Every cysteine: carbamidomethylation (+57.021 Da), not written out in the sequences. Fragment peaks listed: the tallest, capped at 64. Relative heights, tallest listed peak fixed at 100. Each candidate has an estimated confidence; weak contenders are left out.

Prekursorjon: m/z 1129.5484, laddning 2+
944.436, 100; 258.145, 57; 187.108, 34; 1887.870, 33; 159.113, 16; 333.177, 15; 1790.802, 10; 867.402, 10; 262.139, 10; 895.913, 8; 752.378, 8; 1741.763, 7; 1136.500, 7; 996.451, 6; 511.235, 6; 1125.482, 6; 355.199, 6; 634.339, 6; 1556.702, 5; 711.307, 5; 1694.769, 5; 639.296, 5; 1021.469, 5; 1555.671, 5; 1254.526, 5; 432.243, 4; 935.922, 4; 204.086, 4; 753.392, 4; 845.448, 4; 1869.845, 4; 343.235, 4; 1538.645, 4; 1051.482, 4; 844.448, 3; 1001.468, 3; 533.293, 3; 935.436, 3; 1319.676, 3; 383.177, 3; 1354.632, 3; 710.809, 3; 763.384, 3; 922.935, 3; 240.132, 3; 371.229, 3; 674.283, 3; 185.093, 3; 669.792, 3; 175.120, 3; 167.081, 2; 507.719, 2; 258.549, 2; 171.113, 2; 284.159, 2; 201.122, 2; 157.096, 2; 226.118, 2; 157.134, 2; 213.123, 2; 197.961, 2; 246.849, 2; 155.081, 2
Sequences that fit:
1. SVALPPGMQQIDEEETTVADK	99%
Calculated monoisotopic mass: 2257.0784 Da
Intensity explained: 73%
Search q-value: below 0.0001
Order not shown by the fragments: S1-V2, P6-M8, Q9-I11, D20-K21
Ion assignments:
944.436, 100 "y17^2"; 258.145, 57 "b3"; 187.108, 34 "b2"; 1887.870, 33 "y17"; 159.113, 16 "a2"; 333.177, 15 "y3"; 1790.802, 10 "y16"; 867.402, 10 "unknown"; 262.139, 10 "y2"; 895.913, 8 "y16^2"; 752.378, 8 "unknown"; 1741.763, 7 "unknown"; 1136.500, 7 "y10"; 996.451, 6 "unknown"; 511.235, 6 "int(PPGMQ)"; 1125.482, 6 "unknown"; 355.199, 6 "unknown"; 634.339, 6 "y6"; 1556.702, 5 "unknown"; 711.307, 5 "unknown"; 1694.769, 5 "unknown"; 639.296, 5 "int(PPGMQQ)"; 1021.469, 5 "y9"; 1555.671, 5 "unknown"; 1254.526, 5 "unknown"; 432.243, 4 "y4"; 935.922, 4 "y17-NH3^2"; 204.086, 4 "unknown"; 753.392, 4 "b8"; 845.448, 4 "unknown"; 1869.845, 4 "y17-H2O"; 343.235, 4 "a4"; 1538.645, 4 "unknown"; 1051.482, 4 "unknown"; 844.448, 3 "unknown"; 1001.468, 3 "unknown"; 533.293, 3 "y5"; 935.436, 3 "y17-H2O^2"; 1319.676, 3 "unknown"; 383.177, 3 "int(PPGM)"; 1354.632, 3 "unknown"; 710.809, 3 "unknown"; 763.384, 3 "y7"; 922.935, 3 "unknown"; 240.132, 3 "b3-H2O"; 371.229, 3 "b4"; 674.283, 3 "unknown"; 185.093, 3 "unknown"; 669.792, 3 "unknown"; 175.120, 3 "unknown"; 167.081, 2 "unknown"; 507.719, 2 "unknown"; 258.549, 2 "unknown"; 171.113, 2 "int(VA)"; 284.159, 2 "unknown"; 201.122, 2 "int(TV)"; 157.096, 2 "unknown"; 226.118, 2 "unknown"; 157.134, 2 "unknown"; 213.123, 2 "unknown"; 197.961, 2 "unknown"; 246.849, 2 "unknown"; 155.081, 2 "int(PG)"

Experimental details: The peptides come from proteins digested with trypsin. Fragment ions were generated by HCD.